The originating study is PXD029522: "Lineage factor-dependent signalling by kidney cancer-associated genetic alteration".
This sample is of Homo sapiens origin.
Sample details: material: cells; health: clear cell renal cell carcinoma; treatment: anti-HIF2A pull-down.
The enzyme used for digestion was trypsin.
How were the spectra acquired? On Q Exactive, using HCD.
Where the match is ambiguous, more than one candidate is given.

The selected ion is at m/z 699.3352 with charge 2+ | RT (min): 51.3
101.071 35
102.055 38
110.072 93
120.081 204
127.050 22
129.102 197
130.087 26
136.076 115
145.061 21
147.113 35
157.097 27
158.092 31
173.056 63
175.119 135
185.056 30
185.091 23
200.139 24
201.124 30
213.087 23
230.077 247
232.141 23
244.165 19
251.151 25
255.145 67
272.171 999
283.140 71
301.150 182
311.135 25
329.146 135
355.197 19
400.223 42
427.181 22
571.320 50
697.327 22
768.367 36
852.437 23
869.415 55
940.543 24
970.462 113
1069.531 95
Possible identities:
#1 N[Deamidated]GGVVTTAFYDPR, fairly high
Mods: deamidation on N1 | Formula: C62H92N16O21 | Calculated monoisotopic mass: 1396.6623 Da | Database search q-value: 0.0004 | Taxon: Homo sapiens | Observed mass: 1396.656 Da | Order taken from the database: N1-G2, F9-D11
Explained peaks:
101.071 35 unknown
102.055 38 unknown
110.072 93 unknown
120.081 204 imm. F
127.050 22 unknown
129.102 197 int GV-CO
130.087 26 unknown
136.076 115 imm. Y
145.061 21 a2
147.113 35 unknown
157.097 27 int GV
158.092 31 y1-NH3
173.056 63 b2
175.119 135 y1
185.056 30 unknown
185.091 23 int DP-CO
200.139 24 unknown
201.124 30 int VT
213.087 23 int DP
230.077 247 b3
232.141 23 unknown
244.165 19 unknown
251.151 25 unknown
255.145 67 y2-NH3
272.171 999 y2
283.140 71 unknown
301.150 182 a4
311.135 25 b4-H2O
329.146 135 b4
355.197 19 unknown
400.223 42 unknown
427.181 22 unknown
571.320 50 unknown
697.327 22 y5
768.367 36 y6
852.437 23 unknown
869.415 55 y7
940.543 24 unknown
970.462 113 y8
1069.531 95 y9